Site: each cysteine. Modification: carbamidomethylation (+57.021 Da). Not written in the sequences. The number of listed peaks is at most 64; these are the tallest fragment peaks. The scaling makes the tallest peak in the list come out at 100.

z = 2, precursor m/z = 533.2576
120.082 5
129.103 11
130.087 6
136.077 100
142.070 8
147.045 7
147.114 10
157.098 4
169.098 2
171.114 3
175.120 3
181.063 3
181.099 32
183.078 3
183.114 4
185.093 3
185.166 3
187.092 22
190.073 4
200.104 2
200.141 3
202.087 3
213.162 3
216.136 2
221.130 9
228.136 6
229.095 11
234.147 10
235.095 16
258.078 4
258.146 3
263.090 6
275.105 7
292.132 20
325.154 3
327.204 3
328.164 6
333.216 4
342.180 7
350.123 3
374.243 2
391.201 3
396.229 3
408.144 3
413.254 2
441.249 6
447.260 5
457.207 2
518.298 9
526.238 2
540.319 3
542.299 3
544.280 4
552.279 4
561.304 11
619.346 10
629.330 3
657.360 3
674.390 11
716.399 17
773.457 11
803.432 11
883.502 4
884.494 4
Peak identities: 147.11 y1 +K | 374.24 y3 +NL | 518.30 y5 +GS | 619.35 y6 +T | 716.40 y7 +P | 803.43 y8 +S | 263.09 b2 +MM | 350.12 b3 +S | 129.10 y1-H2O | 130.09 y1-NH3 | 235.10 a2
Shortlist:
1. MMSPTGSNLK (confidence 99%)
Elemental formula: C43H76N12O15S2
Mass error: +1.1 ppm
Matched intensity: 20%
Cleavages seen: 6 of 9
From protein: Zinc finger FYVE domain-containing protein 16 (ZFYVE16, Q7Z3T8)
Residues: 813-822
Order taken from the database: G6-S7, N8-L9

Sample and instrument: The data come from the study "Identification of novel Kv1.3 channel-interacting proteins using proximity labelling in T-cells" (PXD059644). The sample is from Homo sapiens. Recorded for this sample: strain: Jurkat clone E6-1; material: cells; medium: RPMI-1640 with 10% FBS. Proteins were subjected to digestion with trypsin. Spectrometer: Q Exactive. The peak lists were processed by MaxQuant, which moves fragments of known charge to their 1+ m/z.